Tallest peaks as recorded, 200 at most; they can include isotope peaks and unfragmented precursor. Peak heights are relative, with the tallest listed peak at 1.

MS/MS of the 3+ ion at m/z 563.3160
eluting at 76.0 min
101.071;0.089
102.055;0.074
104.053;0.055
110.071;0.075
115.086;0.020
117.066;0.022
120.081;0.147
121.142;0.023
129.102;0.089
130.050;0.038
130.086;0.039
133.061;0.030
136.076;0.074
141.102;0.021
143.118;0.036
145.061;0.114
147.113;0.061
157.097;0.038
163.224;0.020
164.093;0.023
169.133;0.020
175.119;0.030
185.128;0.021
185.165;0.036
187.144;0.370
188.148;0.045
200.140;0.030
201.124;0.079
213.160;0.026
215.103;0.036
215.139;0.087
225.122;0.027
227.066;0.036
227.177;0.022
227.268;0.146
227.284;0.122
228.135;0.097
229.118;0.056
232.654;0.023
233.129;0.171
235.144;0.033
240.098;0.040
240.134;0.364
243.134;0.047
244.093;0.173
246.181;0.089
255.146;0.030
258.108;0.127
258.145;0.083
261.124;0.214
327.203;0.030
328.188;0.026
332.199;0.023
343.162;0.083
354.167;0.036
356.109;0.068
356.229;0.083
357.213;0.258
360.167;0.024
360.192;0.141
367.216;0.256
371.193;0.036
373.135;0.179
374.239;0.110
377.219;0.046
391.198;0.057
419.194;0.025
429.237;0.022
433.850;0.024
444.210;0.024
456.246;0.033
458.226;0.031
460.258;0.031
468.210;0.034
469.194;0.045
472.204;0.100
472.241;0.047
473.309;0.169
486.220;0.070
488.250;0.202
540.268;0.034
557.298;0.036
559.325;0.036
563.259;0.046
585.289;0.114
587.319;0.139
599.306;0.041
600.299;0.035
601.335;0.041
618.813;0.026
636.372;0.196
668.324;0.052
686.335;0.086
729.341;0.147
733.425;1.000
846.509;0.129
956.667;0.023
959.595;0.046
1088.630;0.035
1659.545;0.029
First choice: [+43.0058]-TIVDQELLPYVQVK (highly likely)
Chemical formula: C77H126N18O24 | Share of listed intensity explained: 56% | Precursor neutral mass: 1686.926 Da | Stretches of unproven order: none
Identified fragments:
101.071	imm. Q
102.055	imm. E
117.066	a1
129.102	y1-H2O
130.086	y1-NH3
136.076	imm. Y
145.061	b1
147.113	y1
240.134	b2-H2O
246.181	y2
258.145	b2
327.203	internal VQV
328.188	internal IVD
343.162	internal VDQ
356.229	y3-H2O
357.213	b3
360.192	internal PYV
367.216	y6 2+
371.193	internal QEL
373.135	internal DQE
374.239	y3
391.198	internal YVQ
456.246	internal IVDQ
472.204	internal VDQE
472.241	b4
473.309	y4
486.220	internal DQEL
488.250	internal PYVQ
587.319	internal PYVQV
600.299	b5
636.372	y5
729.341	b6
733.425	y6
846.509	y7
959.595	y8
1088.630	y9

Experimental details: Proteolysis: trypsin. Fragmentation was done with HCD.